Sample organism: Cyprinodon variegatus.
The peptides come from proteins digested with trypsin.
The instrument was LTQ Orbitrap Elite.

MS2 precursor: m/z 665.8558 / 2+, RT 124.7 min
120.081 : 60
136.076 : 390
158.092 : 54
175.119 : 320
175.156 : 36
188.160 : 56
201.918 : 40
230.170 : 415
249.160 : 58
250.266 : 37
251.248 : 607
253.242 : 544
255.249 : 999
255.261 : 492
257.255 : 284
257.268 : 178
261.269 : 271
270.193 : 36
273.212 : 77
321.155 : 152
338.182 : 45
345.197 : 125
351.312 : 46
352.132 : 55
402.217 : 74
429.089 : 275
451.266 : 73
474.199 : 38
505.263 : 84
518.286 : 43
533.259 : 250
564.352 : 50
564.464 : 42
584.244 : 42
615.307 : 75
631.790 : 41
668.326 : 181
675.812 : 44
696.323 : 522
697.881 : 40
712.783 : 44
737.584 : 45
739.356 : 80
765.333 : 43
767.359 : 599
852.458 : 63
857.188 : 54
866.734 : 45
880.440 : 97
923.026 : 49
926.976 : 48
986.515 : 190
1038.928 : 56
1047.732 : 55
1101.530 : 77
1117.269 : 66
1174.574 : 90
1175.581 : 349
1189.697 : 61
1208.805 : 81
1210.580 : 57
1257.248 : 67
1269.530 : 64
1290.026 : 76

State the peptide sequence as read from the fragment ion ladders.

In neutral form, the 2+ precursor at m/z 665.8558 has a mass of 1329.697 Da.

Take water plus a proton (19.018) as the start and read the y series from the C-terminus:
y1 175.119: +156.101 = R
y2 338.182: +163.063 = Y
y3 451.266: +113.084 = L/I
y4 564.352: +113.086 = L/I
y? 986.515: +422.163 = residues left unassigned
What remains between the final y ion and the whole peptide (MH+)? 344.19 = D with the terminal +229.16

The b series is read from the N-terminus and starts from a proton (1.007):
b1 345.197: +344.190 = D with the terminal +229.16
b2 402.217: +57.020 = G
b3 533.259: +131.042 = M
b4 696.323: +163.064 = Y
b5 767.359: +71.036 = A
b6 880.440: +113.081 = L/I
The whole peptide (MH+ - H2O) lies 432.25 above the last b ion, matching residues left unassigned

The peptide in the match is (+229.16)-DGMYAILYR, at 1329.695 Da by calculation. Note that the steps do not separate L from I.

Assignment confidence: 0.99
Identified fragments:
y1 175.119
y2 338.182
y3 451.266
y4 564.352
y8 986.515
b1 345.197
b2 402.217
b3 533.259
b4 696.323
b5 767.359
b6 880.440
y1-NH3 158.092
y2-NH3 321.155
a3 505.263
a4 668.326
int GMY 352.132
imm Y 136.076
cleaved tag 230.170